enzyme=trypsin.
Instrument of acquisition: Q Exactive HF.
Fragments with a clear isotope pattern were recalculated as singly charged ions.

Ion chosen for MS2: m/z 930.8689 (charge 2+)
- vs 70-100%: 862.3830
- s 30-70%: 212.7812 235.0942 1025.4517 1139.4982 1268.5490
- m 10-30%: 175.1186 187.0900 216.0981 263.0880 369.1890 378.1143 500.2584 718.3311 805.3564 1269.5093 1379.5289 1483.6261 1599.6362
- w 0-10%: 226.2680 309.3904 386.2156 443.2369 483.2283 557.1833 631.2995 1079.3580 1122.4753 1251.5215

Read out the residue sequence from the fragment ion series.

The neutral mass calculated from the precursor m/z 930.8689 and charge 2+ is 1859.723 Da.

In the y series, reading runs from the C-terminus and begins at water plus a proton (19.018):
y1 175.1186: +156.1008 = R
y3 386.2156: +211.0970 = a mass that would fit N + P
y4 443.2369: +57.0213 = G
y5 500.2584: +57.0215 = G
y6 631.2995: +131.0411 = M
y7 718.3311: +87.0316 = S
y8 805.3564: +87.0253 = S
y9 862.3830: +57.0266 = G
y10 1025.4517: +163.0687 = Y
y11 1139.4982: +114.0465 = N
y12 1268.5490: +129.0508 = E
y14 1483.6261: +215.0771 = a mass that would fit N + T, or Q + S
Mass difference, last y ion to MH+: 377.10 = a gap (residues unknown)

With a proton (1.007) as the starting point, the b ladder from the N-terminus reads:
b2 263.0880: +262.0807 = a mass that would fit D + F, or D + M(+15.99), or M + M
b3 378.1143: +115.0263 = D

Reading, N- to C-terminus: [262.0807 Da]D[215.0771 Da]ENYGSSMGG[211.0970 Da]R (unresolved stretches are given as masses).

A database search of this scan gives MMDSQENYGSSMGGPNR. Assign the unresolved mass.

262.0807: MM, 262.081 by calculation
215.0771: SQ, 215.091 by calculation
211.0970: PN, 211.096 by calculation
The peptide's calculated mass is 1859.724 Da.

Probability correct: 99%
Identified fragments: 862.3830 is y9+, 1025.4517 is y10+, 1139.4982 is y11+, 1268.5490 is y12+, 235.0942 is a2+, 500.2584 is y5+, 369.1890 is y3-NH3+, 718.3311 is y7+, 378.1143 is b3+, 175.1186 is y1+, 805.3564 is y8+, 1483.6261 is y14+, 263.0880 is b2+, 216.0981 is internal SQ, 443.2369 is y4+, 1251.5215 is y12-NH3+, 631.2995 is y6+, 1122.4753 is y11-NH3+, 386.2156 is y3+, 483.2283 is y5-NH3+